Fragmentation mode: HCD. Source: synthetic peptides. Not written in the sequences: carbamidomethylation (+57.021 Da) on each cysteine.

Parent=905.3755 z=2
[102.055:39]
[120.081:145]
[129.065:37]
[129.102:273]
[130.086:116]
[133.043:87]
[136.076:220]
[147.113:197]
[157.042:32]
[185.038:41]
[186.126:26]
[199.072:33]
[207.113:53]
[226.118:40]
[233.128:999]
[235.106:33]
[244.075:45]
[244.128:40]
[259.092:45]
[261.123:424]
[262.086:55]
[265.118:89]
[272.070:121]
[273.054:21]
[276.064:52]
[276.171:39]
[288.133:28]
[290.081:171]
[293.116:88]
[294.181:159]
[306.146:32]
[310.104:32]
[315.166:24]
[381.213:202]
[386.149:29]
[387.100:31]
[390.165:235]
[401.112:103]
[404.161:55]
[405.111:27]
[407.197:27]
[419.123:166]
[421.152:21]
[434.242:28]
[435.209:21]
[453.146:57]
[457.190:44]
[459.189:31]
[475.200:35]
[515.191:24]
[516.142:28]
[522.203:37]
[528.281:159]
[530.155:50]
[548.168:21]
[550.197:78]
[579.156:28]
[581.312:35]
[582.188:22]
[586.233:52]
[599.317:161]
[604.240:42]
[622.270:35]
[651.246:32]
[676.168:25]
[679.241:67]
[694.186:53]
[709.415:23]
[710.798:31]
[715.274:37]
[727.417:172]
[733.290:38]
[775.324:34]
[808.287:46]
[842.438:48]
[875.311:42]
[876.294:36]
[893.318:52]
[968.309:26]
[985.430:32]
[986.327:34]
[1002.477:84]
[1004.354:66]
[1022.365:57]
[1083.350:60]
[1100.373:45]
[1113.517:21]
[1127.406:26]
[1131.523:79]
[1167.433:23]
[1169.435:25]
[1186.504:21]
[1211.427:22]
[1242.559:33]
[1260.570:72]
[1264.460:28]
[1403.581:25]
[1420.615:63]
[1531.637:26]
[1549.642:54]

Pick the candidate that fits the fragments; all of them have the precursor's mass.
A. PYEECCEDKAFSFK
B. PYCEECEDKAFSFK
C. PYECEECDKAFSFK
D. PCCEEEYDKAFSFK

Option C, PYECEECDKAFSFK. Looking at matched b and y ions, we get 19 for A, 19 for B, 23 for C and 11 for D.

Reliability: 0.99
Peak labels:
m/z 147.113: y1
m/z 294.181: y2
m/z 381.213: y3
m/z 528.281: y4
m/z 599.317: y5
m/z 727.417: y6
m/z 842.438: y7
m/z 1002.477: y8
m/z 1131.523: y9
m/z 1260.570: y10
m/z 1420.615: y11
m/z 710.798: y11^2
m/z 1549.642: y12
m/z 775.324: y12^2
m/z 261.123: b2
m/z 390.165: b3
m/z 550.197: b4
m/z 679.241: b5
m/z 808.287: b6
m/z 968.309: b7
m/z 1083.350: b8
m/z 1211.427: b9
m/z 715.274: b11^2
m/z 129.102: y1-18
m/z 130.086: y1-17
m/z 276.171: y2-18
m/z 581.312: y5-18
m/z 709.415: y6-18
m/z 985.430: y8-17
m/z 1113.517: y9-18
m/z 1242.559: y10-18
m/z 622.270: y10-17^2
m/z 1403.581: y11-17
m/z 1531.637: y12-18
m/z 1264.460: b10-18
m/z 233.128: a2
m/z 522.203: a4
m/z 651.246: a5
m/z 207.113: internal-FS-28
m/z 235.106: internal-FS
m/z 244.128: internal-DK
m/z 259.092: internal-EE
m/z 262.086: internal-EC-28
m/z 265.118: internal-YE-28
m/z 272.070: internal-EC-18
m/z 276.064: internal-CD
m/z 288.133: internal-AFS-18
m/z 290.081: internal-EC
m/z 293.116: internal-YE
m/z 306.146: internal-AFS
m/z 315.166: internal-DKA
m/z 387.100: internal-ECD-18
m/z 401.112: internal-ECE-18
m/z 404.161: internal-CDK
m/z 405.111: internal-ECD
m/z 419.123: internal-ECE
m/z 434.242: internal-KAFS
m/z 453.146: internal-YEC
m/z 475.200: internal-CDKA
m/z 548.168: internal-ECEE
m/z 579.156: internal-CEEC
m/z 582.188: internal-YECE
m/z 102.055: immonium E
m/z 120.081: immonium F
m/z 133.043: immonium C(cam)
m/z 136.076: immonium Y